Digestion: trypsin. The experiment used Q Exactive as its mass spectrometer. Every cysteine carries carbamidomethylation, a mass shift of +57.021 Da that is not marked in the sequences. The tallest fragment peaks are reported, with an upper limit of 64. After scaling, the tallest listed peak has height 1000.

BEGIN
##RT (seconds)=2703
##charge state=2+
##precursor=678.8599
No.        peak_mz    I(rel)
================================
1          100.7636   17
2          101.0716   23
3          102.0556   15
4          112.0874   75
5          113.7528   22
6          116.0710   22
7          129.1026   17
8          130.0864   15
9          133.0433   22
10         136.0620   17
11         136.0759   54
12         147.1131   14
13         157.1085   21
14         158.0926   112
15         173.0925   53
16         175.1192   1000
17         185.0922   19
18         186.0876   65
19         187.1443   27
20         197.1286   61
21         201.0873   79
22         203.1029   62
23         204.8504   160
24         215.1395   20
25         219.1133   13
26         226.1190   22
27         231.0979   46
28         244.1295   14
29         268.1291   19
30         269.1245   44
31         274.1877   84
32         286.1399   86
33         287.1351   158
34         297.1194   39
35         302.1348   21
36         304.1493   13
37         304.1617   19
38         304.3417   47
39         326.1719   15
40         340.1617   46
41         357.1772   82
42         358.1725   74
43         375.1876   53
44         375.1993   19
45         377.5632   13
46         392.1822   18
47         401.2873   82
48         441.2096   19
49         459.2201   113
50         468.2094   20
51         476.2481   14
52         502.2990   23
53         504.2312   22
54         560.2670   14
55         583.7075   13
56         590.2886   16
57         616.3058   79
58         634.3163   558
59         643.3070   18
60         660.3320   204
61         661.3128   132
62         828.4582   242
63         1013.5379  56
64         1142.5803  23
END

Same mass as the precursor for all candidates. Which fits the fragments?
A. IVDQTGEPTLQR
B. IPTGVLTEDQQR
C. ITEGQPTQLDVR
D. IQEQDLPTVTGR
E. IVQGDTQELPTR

Candidate C: ITEGQPTQLDVR. b and y ion matches: 1 for A, 1 for B, 7 for C, 1 for D and 1 for E.

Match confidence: firm
Peak annotations: 175.12 y1+ | 828.46 y7+ | 158.09 y1-NH3+ | 274.19 y2+ | 357.18 internal-QLD | 112.09 immonium R-NH3 | 197.13 b2-H2O+ | 1013.54 y9+ | 187.14 a2+ | 1142.58 y10+ | 101.07 immonium Q | 502.30 y4+ | 157.11 y1-H2O+ | 215.14 b2+ | 102.06 immonium E | 326.17 b3-H2O+